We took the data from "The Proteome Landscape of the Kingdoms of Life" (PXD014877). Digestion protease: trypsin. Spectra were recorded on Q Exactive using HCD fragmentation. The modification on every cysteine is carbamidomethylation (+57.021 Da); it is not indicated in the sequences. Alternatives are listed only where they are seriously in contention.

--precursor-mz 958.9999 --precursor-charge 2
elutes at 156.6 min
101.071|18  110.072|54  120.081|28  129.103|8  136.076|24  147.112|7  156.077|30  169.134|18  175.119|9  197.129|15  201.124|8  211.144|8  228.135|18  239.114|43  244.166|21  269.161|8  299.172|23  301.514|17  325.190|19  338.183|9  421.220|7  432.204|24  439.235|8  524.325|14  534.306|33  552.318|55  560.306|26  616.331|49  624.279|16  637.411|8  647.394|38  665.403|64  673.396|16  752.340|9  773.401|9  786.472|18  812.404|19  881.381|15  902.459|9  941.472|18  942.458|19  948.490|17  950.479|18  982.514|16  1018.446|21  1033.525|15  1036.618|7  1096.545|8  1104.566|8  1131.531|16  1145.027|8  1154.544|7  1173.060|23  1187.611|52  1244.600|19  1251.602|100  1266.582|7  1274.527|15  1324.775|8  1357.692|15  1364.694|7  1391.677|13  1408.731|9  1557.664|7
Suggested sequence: (-17.03)-QFLHDQEHILLGQLDK
Reliability: 99%
Mods: cyclisation to pyroglutamate on the N-terminus | Monoisotopic mass: 1915.9792 Da | Protein match: Tripartite motif containing 7.1, MHCB region (TRIM7.1, A0A8V0XE61) | Protein positions: 363-378 | Protein's organism: Gallus gallus | Precursor neutral mass: 1915.985 Da | Residues whose order the peaks leave open: Q1-L3, G12-D15
Identified fragments:
* 101.071 = Q immonium
* 110.072 = H immonium
* 120.081 = F immonium
* 129.103 = y1-H2O
* 147.112 = y1
* 299.172 = int LGQ
* 560.306 = y5
* 624.279 = b5
* 673.396 = y6
* 752.340 = b6
* 773.401 = y13^2
* 786.472 = y7
* 881.381 = b7
* 950.479 = precursor-NH3^2
* 1018.446 = b8
* 1036.618 = y9
* 1131.531 = b9
* 1244.600 = b10
* 1357.692 = b11
* 1408.731 = y12